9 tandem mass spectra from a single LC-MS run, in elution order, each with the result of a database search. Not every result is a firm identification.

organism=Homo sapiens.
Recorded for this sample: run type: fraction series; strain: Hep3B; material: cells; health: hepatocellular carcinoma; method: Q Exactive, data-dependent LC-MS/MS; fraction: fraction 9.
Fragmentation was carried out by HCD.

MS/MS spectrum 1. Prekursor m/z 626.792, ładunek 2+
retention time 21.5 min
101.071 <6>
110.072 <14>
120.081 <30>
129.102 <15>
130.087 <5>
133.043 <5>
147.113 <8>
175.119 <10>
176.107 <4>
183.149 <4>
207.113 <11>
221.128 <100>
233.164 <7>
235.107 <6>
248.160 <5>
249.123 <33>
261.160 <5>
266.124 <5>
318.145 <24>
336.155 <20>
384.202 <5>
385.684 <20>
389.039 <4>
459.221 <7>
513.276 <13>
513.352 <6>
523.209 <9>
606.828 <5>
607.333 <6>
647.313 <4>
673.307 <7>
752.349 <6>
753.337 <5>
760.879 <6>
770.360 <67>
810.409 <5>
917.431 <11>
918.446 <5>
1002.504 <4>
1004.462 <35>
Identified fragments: Q immonium (101.071); H immonium (110.072); F immonium (120.081); y_1-H2O (129.102); y_1-NH3 (130.087); C(cam) immonium (133.043); y_1 (147.113); internal FS-CO (207.113); a_2 (221.128); internal FS (235.107); y_2 (248.160); b_2 (249.123); internal HQ (266.124); b_3-H2O (318.145); b_3 (336.155); y_6^2+ (385.684); y_7^2+ (459.221); y_4 (513.276); internal PC[Carbamidomethyl]HQ (523.209); y_5 (673.307); y_6-H2O (752.349); y_6-NH3 (753.337); y_6 (770.360); y_7 (917.431); y_8 (1004.462)
Top candidate: TFSFPC[Carbamidomethyl]HQTK - 99%
Theoretical neutral mass: 1251.5706 Da
Order not fixed by the main ion series: T1-F2, H7-Q8

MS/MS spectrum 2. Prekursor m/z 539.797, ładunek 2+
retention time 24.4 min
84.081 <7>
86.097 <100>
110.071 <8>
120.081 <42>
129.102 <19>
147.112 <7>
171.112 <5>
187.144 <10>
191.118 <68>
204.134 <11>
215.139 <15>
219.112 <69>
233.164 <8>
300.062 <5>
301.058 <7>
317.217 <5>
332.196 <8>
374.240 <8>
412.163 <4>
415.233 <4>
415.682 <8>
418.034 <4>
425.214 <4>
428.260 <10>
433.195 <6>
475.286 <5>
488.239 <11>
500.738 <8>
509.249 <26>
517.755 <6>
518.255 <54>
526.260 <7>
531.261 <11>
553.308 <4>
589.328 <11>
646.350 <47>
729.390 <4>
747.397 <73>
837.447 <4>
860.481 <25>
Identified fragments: K-NH3 immonium (84.081); L/I immonium (86.097); F immonium (120.081); y_1-H2O (129.102); y_1 (147.112); internal GL (171.112); internal IT-CO (187.144); a_2 (191.118); y_2 (204.134); internal IT (215.139); b_2 (219.112); y_3 (317.217); b_3 (332.196); y_4 (374.240); b_4-H2O (415.233); y_5 (475.286); y_7 (589.328); y_8 (646.350); y_9-H2O (729.390); y_9 (747.397); y_10 (860.481)
Top candidate: AFITGGGTGLGK - 99%
Theoretical neutral mass: 1077.5819 Da
Order not fixed by the main ion series: A1-F2

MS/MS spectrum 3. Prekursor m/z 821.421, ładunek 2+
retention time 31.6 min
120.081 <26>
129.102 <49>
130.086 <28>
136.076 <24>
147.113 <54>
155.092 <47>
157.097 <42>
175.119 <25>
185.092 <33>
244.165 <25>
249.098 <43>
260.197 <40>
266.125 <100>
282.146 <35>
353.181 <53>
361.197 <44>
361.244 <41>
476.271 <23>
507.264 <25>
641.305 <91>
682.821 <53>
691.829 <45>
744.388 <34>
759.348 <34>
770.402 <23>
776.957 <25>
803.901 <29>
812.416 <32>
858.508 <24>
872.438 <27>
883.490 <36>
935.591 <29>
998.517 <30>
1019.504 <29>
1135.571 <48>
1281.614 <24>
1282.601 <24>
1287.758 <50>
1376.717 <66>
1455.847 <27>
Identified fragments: F immonium (120.081); y_1-H2O (129.102); y_1-NH3 (130.086); y_1 (147.113); b_2-NH3 (249.098); y_2 (260.197); b_2 (266.125); b_3-H2O (361.197); y_3 (361.244); y_4 (476.271); b_4 (507.264); b_10^2+ (641.305); b_11-H2O^2+ (682.821); b_11^2+ (691.829); y_12-NH3^2+ (744.388); b_6 (759.348); y_6 (770.402); parent-H2O^2+ (812.416); b_7 (872.438); y_7 (883.490); y_8 (998.517); b_8 (1019.504); y_9 (1135.571); b_10 (1281.614); y_11 (1376.717)
Top candidate: HQLQHDLFFDTLK - 99%
Theoretical neutral mass: 1640.8311 Da
Order not fixed by the main ion series: H1-Q2, L3-Q4

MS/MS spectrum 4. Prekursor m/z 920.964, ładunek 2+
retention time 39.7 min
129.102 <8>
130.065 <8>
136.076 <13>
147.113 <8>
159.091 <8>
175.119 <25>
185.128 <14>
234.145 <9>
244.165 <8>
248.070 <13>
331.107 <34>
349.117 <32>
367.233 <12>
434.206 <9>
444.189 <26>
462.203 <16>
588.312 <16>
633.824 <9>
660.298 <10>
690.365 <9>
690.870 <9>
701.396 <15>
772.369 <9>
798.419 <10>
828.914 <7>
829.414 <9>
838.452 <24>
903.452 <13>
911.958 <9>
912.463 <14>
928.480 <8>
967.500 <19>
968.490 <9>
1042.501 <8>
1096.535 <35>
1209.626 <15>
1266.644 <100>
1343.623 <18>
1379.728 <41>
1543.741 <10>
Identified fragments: y_1 (175.119); internal AL (185.128); b_2 (248.070); b_3-H2O (331.107); b_3 (349.117); a_4 (434.206); b_4-H2O (444.189); b_4 (462.203); y_5 (588.312); y_11^2+ (633.824); y_12^2+ (690.365); y_12^2+ M+1 (690.870); y_6 (701.396); y_7 (838.452); parent-H2O^2+ (911.958); parent-NH3^2+ (912.463); y_8 (967.500); y_9 (1096.535); y_10 (1209.626); y_11 (1266.644); y_12 (1379.728)
Top candidate: C[Carbamidomethyl]STLLGLEEHLNALDR - 99%
Theoretical neutral mass: 1839.9149 Da
Order not fixed by the main ion series: C1-S2, N12-D15

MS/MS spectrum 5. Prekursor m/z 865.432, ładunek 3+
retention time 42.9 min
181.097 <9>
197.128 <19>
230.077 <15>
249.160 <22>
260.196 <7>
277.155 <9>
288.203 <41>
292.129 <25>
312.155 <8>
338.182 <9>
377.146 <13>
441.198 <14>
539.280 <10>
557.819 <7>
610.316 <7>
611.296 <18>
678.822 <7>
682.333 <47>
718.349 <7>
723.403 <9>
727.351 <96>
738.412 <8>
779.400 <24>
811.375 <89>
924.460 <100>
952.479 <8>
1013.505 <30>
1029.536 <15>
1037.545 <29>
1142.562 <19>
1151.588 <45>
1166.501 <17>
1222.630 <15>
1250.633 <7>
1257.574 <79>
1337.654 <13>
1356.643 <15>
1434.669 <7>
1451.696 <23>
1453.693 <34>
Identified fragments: internal ND (230.077); internal IY-CO (249.160); internal IY (277.155); b_2 (292.129); y_2 (338.182); internal PGVGLD (539.280); y_4 (611.296); y_5 (682.333); y_6 (811.375); y_7 (924.460); b_10 (1029.536); y_8 (1037.545); y_9 (1151.588); y_10 (1222.630); y_11 (1337.654); y_12-NH3 (1434.669); y_12 (1451.696)
Top candidate: YQKPGVGLDAINDANLLEAC[Carbamidomethyl]IYR selected as M+1 - 50%; else YQKPGVGLDAIN[Deamidated]DANLLEAC[Carbamidomethyl]IYR - 40%
The extra dalton could be deamidation or an isotope peak.

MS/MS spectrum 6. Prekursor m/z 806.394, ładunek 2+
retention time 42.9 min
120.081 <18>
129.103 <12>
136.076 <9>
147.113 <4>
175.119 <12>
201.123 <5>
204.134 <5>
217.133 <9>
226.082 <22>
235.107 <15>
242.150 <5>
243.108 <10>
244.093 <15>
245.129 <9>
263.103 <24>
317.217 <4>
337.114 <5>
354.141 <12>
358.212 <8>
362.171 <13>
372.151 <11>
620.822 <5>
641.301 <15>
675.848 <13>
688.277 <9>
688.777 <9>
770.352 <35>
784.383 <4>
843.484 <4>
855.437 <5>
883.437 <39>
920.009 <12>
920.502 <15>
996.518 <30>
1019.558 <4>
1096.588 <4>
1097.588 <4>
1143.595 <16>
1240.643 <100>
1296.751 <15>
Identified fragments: F immonium (120.081); Y immonium (136.076); y_1 (175.119); internal PF-CO (217.133); b_2-H2O (226.082); internal NQ (243.108); b_2 (244.093); internal PF (245.129); b_3-H2O (354.141); internal PFL (358.212); b_3 (372.151); y_10^2+ (620.822); y_5 (641.301); y_11-H2O^2+ (675.848); y_6 (770.352); y_7 (883.437); y_8 (996.518); y_9 (1143.595); y_10 (1240.643)
Top candidate: ENQPFLIEAMTYR - 99%
Theoretical neutral mass: 1610.7763 Da
Order not fixed by the main ion series: E1-N2, A9-Y12

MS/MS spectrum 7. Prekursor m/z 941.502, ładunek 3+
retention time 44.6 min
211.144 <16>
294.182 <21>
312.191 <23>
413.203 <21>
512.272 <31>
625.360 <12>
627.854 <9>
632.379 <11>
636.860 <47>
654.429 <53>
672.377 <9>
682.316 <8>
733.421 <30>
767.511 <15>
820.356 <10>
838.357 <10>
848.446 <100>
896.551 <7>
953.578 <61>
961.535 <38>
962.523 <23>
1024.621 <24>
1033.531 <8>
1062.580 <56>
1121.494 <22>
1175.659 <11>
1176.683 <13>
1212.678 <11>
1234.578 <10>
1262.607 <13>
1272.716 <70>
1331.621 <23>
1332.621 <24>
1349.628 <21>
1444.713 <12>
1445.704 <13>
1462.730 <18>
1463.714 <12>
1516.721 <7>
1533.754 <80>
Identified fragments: internal PI (211.144); internal PIT-H2O (294.182); internal PIT (312.191); b_4-NH3 (413.203); b_5-NH3 (512.272); b_6-NH3 (625.360); y_12-H2O^2+ (627.854); y_6 (632.379); y_12^2+ (636.860); y_13^2+ (672.377); y_7 (733.421); y_8 (848.446); y_9 (961.535); b_10-NH3 (1033.531); y_10 (1062.580); y_11 (1175.659); b_12-NH3 (1262.607); y_12 (1272.716); b_13-NH3 (1349.628); b_14-NH3 (1462.730); b_15-NH3 (1533.754)
Top candidate: QSTLVIAEHANDSLAPITLN[Deamidated]TITAATR - 90%
Theoretical neutral mass: 2821.4822 Da
Order not fixed by the main ion series: Q1-L14, I22-R27

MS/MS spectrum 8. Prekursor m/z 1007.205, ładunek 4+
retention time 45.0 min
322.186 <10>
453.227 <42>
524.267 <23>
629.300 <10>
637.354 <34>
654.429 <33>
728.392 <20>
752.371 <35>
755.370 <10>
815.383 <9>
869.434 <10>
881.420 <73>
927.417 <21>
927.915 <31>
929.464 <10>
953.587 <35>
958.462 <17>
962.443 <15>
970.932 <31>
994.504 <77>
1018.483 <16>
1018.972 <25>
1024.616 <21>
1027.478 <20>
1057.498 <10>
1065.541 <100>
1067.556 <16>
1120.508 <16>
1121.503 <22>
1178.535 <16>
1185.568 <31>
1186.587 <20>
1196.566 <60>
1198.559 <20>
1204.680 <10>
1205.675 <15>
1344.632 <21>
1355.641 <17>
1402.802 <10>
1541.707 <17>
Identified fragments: y_2 (322.186); y_3 (453.227); y_4 (524.267); y_5 (637.354); y_6 (752.371); y_7 (881.420); y_8 (994.504); y_9 (1065.541); b_11-NH3 (1185.568); y_10 (1196.566)
Top candidate: [Acetyl]-M[Oxidation]AAISESNINLC[Carbamidomethyl]GSHC[Carbamidomethyl]GVSIGEDGPSQMALEDLAMFR - 50%; else [Acetyl]-MAAISESNINLC[Carbamidomethyl]GSHC[Carbamidomethyl]GVSIGEDGPSQM[Oxidation]ALEDLAMFR - 40%
The fragments leave the site open.

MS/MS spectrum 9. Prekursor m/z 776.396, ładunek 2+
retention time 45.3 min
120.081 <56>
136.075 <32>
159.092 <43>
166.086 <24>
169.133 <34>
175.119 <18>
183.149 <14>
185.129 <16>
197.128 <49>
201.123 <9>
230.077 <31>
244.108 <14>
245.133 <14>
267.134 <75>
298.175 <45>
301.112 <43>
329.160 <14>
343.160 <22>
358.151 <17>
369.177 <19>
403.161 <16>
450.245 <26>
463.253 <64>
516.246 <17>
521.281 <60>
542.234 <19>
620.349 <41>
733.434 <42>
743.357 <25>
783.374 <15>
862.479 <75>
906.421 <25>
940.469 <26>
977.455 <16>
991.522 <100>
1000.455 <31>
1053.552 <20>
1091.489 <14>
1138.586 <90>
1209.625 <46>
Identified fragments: F immonium (120.081); y_1 (175.119); a_2 (201.123); internal N[Deamidated]N (230.077); internal N[Deamidated]NA (301.112); b_3 (343.160); y_3 (450.245); y_4 (521.281); y_5 (620.349); y_6 (733.434); y_7 (862.479); y_8 (991.522); y_9 (1138.586); y_10 (1209.625)
Top candidate: LN[Deamidated]NAFEELVAFQR - 80%; else LNN[Deamidated]AFEELVAFQR - 20%
The fragments leave the site open.